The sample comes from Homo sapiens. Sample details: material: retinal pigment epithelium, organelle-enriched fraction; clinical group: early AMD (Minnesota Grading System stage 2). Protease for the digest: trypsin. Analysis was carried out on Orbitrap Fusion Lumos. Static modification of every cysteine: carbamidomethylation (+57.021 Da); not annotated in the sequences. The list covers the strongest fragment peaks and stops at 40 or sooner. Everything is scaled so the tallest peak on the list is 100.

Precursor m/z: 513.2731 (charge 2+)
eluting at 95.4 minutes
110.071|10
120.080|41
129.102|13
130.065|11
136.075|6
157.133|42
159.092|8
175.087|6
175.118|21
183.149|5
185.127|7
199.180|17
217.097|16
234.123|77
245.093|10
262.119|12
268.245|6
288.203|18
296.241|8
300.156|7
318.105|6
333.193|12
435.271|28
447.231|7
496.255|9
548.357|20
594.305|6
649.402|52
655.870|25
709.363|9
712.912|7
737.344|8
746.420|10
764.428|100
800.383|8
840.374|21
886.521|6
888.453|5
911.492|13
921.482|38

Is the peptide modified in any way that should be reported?
Modifications to report: none.

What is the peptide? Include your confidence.
#1 NFDTIFLR (confident)

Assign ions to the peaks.
120.08 (immonium F), 175.12 (y1), 234.12 (a2), 245.09 (b2-NH3), 262.12 (b2), 288.20 (y2), 435.27 (y3), 548.36 (y4), 649.40 (y5), 746.42 (y6-H2O), 764.43 (y6), 911.49 (y7)

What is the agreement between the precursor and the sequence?
Error in ppm: -2.5 (calculated m/z 513.2744).

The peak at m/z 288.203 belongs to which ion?
The peak at m/z 288.203 is y2: the last 2 residues (LR), charge 1+.

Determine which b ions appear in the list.
b2.

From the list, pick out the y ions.
y1, y2, y3, y4, y5, y6 and y7.